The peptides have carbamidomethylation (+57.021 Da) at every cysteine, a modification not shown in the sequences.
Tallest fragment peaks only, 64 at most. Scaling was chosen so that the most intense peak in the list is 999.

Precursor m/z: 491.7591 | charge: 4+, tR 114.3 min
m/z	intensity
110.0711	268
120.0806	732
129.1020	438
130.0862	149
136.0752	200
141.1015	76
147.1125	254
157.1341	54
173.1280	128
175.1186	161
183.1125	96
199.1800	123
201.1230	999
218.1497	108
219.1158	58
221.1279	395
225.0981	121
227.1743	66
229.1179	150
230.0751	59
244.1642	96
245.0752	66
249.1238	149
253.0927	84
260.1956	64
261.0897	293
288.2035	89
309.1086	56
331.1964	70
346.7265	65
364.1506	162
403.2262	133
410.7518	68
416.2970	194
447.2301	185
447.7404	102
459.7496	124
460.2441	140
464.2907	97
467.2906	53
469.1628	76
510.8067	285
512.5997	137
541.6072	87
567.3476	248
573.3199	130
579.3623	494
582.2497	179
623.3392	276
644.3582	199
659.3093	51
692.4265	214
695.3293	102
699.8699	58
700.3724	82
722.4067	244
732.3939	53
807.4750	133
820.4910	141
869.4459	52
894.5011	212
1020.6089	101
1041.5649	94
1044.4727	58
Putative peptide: DLISHDELFSDIYKIR, 99%
Modifications: none
Elemental formula: C89H138N22O28
Intensity explained: 39%
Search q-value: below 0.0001
Protein match: Translationally-controlled tumor protein (Tpt1, P63028)
Precursor neutral mass: 1963.007 Da
Assignments:
ion	m/z
y1 +R	175.1186
y2 +I	288.2035
y3 +K	416.2970
y4 +Y	579.3623
y5 2+ +I	346.7265
y6 +D	807.4750
y7 +S	894.5011
y8 +F	1041.5649
y11 2+ +DEL	699.8699
y12 3+ +H	512.5997
y13 3+ +S	541.6072
b2 +DL	229.1179
a2	201.1230
immonium H	110.0711
immonium F	120.0806
immonium Y	136.0752
y11 2+ iso1	700.3724

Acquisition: Organism of origin: Mus musculus. The sample was digested using trypsin. The instrument in this experiment was Orbitrap Exploris 480; ions were fragmented by HCD.